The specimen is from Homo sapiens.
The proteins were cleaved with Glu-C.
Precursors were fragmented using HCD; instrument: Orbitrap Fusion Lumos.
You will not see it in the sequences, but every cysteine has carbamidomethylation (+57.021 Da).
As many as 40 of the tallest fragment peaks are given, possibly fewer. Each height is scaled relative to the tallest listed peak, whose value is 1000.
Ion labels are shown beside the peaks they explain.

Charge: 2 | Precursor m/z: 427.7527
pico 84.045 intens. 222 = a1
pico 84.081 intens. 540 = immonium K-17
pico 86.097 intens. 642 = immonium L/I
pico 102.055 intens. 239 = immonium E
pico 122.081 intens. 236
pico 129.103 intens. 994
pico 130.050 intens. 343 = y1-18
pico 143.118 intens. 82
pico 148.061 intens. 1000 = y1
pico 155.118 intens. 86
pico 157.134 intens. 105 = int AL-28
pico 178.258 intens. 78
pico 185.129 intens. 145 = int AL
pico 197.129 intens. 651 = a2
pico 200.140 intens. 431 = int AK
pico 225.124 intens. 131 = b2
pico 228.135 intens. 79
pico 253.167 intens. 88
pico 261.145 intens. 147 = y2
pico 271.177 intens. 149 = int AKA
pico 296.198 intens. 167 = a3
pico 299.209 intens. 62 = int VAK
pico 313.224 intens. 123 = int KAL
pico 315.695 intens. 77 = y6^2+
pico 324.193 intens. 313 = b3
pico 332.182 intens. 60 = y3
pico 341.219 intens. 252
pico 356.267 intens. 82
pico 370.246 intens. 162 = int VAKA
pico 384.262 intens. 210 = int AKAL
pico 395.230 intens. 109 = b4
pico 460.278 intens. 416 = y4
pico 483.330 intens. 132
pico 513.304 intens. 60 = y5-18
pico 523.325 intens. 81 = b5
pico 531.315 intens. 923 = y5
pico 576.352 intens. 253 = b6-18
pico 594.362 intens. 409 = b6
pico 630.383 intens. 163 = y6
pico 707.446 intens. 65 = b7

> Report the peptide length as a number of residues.
Peptide length = 8 residues.

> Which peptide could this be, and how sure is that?
(-17.03)-QLVAKALE [high]

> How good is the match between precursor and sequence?
Calc. m/z 427.7527, error -0.1 ppm.

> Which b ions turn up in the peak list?
b2, b3, b4, b5, b6 and b7.

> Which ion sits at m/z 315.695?
m/z 315.695 corresponds to y6^2+, i.e. the last 6 residues (VAKALE), charge 2+.

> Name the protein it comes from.
Dehydrogenase/reductase SDR family member 2, mitochondrial (DHRS2, Q13268), residues 102 to 109.